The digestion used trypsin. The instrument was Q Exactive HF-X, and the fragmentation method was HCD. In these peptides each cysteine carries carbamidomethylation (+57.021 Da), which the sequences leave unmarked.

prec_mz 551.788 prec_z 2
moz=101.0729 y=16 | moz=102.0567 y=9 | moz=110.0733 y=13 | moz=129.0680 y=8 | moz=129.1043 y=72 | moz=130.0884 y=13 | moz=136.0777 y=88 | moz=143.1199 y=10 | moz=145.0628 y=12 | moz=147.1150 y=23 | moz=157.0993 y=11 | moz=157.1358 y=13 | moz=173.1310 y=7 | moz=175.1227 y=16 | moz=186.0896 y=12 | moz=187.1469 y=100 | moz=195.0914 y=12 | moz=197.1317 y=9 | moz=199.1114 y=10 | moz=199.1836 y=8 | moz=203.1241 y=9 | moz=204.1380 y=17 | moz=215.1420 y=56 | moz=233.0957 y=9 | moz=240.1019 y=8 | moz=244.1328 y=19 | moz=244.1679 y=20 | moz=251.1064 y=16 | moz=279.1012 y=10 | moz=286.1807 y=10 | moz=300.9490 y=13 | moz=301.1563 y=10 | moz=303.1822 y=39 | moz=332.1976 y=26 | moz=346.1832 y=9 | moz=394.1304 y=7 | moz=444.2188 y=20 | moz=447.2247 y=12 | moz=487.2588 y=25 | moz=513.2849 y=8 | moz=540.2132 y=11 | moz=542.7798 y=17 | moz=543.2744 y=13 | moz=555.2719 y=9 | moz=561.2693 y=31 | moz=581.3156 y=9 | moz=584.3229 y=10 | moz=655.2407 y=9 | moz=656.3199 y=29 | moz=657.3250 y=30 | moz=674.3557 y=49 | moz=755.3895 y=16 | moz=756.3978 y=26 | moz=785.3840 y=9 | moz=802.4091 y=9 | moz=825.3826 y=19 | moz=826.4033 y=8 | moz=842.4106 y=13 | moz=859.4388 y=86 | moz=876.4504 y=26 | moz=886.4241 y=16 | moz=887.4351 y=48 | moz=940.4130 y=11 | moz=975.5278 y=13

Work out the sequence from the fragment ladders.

With m/z 551.788 and charge 2+, the precursor has a neutral mass of 1101.561 Da.

With water plus a proton (19.018) as the starting point, the y ladder from the C-terminus reads:
y1 147.1150: +128.0972 = K
y2 204.1380: +57.0230 = G
y? 332.1976: +128.0596 = a gap that may be Q, or A + G (this step gives no order)
y? 447.2247: +115.0271 = D
y? 561.2693: +114.0446 = N
y? 674.3557: +113.0864 = L/I
y? 802.4091: +128.0534 = Q
y? 859.4388: +57.0297 = G
From: last y ion; to: whole peptide (MH+); difference: 243.13 = a gap that may be D + K, or R + S (this step gives no order)

b ladder, starting at 1.007 for a proton, read from the N-terminus:
b2 145.0628: +144.0555 = a gap that may be G + S (this step gives no order)
b3 244.1328: +99.0700 = V
b4 301.1563: +57.0235 = G

Partial sequence: [gap 144.0555]VGQLND[gap 128.0596]GK. L = Leu or Ile.

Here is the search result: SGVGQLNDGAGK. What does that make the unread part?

- SG: calculated 144.053, observed 144.0555
- GA: calculated 128.059, observed 128.0596
Its calculated mass is 1101.541 Da, and the precursor gives 1101.561.

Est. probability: 0.99
Peak annotations: 101.0729 immonium Q | 129.1043 y(1)-H2O | 130.0884 y(1)-NH3 | 145.0628 b(2) | 147.1150 y(1) | 186.0896 int. GAG | 204.1380 y(2) | 244.1328 b(3) | 301.1563 b(4) | 332.1976 y(4) | 447.2247 y(5) | 542.7798 prec-H2O++ | 543.2744 prec-NH3++ | 561.2693 y(6) | 657.3250 y(7)-NH3 | 674.3557 y(7) | 785.3840 y(8)-NH3 | 802.4091 y(8) | 842.4106 y(9)-NH3 | 859.4388 y(9)